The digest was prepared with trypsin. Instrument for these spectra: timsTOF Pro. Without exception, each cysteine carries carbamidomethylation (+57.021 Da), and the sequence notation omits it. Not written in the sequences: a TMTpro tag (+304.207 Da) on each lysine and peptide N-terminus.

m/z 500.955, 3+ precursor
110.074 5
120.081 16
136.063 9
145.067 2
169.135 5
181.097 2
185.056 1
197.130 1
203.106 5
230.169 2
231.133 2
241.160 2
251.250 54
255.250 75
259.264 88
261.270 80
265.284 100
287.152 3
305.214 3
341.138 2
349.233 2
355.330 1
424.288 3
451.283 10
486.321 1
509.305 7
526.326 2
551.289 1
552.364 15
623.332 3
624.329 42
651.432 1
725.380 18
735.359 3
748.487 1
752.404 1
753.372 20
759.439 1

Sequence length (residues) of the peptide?
8 residues in total.

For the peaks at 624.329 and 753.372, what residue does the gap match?
Difference 129.043, in line with glutamate (E) (residue mass 129.043).

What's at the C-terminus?
K (lysine).

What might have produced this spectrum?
{"FGDEPVTK": "99%"}

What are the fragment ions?
552.364 -> y2, 651.432 -> y3, 748.487 -> y4, 509.305 -> b2, 624.329 -> b3, 753.372 -> b4, 735.359 -> b4-H2O, 424.288 -> a1, 725.380 -> a4, 120.081 -> immonium F, 305.214 -> intact tag